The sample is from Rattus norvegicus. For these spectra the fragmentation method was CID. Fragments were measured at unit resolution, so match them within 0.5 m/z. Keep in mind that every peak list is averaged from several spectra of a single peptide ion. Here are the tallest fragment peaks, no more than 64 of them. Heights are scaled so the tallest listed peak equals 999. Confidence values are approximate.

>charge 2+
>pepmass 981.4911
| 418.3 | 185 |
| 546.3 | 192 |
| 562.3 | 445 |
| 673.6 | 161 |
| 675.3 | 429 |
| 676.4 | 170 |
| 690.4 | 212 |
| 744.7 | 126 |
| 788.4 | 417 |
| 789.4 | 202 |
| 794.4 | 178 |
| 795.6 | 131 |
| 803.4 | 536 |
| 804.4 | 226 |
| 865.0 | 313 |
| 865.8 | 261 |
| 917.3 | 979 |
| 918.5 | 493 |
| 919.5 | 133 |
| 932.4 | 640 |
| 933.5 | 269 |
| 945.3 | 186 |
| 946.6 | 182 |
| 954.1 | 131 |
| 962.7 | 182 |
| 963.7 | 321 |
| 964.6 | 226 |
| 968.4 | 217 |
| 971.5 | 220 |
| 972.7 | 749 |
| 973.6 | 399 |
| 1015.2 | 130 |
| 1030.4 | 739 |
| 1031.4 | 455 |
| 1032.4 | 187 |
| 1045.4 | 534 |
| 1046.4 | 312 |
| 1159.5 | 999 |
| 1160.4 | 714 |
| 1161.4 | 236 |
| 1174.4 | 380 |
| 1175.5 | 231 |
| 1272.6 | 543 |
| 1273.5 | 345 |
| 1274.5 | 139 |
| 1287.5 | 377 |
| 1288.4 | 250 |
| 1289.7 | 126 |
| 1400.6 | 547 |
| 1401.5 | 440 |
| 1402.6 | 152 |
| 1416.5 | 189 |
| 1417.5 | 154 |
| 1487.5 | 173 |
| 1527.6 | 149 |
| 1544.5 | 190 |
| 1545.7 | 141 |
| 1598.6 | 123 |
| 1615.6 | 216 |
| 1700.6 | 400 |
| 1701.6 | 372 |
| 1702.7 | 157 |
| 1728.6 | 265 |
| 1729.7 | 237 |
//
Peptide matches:
1. LQLHYM[Oxidation]DLELSGASGGVR 90%
Modifications: oxidation on M6
Chemical formula: C84H136N24O28S
Calculated mass: 1960.9677 Da
Matched intensity: 40%
Bond coverage: 6 of 17
Residues whose order the peaks leave open: L1-D7, S11-G12, S14-R18
Interpreted peaks: 546.3 -> y6 | 690.4 -> y8 | 803.4 -> y9 | 917.3 -> b7 | 932.4 -> y10 | 933.5 -> y10 isotope | 972.7 -> parent-H2O^2 | 1030.4 -> b8 | 1031.4 -> b8 isotope | 1045.4 -> y11 | 1046.4 -> y11 isotope | 1159.5 -> b9 | 1272.6 -> b10 | 1273.5 -> b10 isotope | 1416.5 -> b12 | 1417.5 -> b12 isotope | 1487.5 -> b13